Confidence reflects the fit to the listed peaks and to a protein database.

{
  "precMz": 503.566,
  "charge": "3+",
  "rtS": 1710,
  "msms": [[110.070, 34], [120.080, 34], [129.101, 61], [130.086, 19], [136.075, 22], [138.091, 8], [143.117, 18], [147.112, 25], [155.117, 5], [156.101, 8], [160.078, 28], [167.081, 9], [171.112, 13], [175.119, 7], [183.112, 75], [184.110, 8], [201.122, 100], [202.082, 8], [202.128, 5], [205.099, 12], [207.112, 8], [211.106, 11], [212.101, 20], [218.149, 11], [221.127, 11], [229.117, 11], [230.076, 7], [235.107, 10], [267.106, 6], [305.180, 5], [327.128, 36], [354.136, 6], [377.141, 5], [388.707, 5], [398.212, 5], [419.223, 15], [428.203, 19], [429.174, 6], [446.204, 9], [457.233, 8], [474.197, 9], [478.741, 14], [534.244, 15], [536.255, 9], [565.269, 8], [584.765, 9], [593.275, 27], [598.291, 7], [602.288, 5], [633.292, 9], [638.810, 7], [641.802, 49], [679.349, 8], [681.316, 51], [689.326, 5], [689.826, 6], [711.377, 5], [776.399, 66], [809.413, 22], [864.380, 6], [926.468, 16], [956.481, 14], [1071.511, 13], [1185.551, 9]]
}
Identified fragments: y1+ (175.119); y5+ (679.349); y6+ (776.399); y6++ (388.707); y7++ (457.233); y9++ (565.269); y10++ (638.810); y11++ (689.326); a2+ (205.099); Imm-H (110.070); Imm-F (120.080); Imm-Y (136.075); y11++ M+1 (689.826)
Top hit: MTFSEHPYNNLR (almost certain)
Chemical formula: C66H97N19O20S | Calculated mass: 1507.6878 Da | Measured neutral mass: 1507.676 Da | Order not shown by the fragments: S4-E5, Y8-L11
Probably co-isolated: EVPNDFKFDNSAK, charge 3, m/z 504.24; its peaks: y1+ (147.112); y2+ (218.149); b2+ (229.117); y3+ (305.180); y4+ (419.223); y6+ (681.316); y7+ (809.413); y8+ (956.481); y9+ (1071.511); y10+ (1185.551)

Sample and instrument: Species of origin: Homo sapiens. Sample conditions: strain: A549; material: cell lysate immunoprecipitate; extract: anti-FLAG immunoprecipitation. The protein sample was treated with trypsin for digestion. The spectra come from Orbitrap Exploris 480, and fragmentation was by HCD.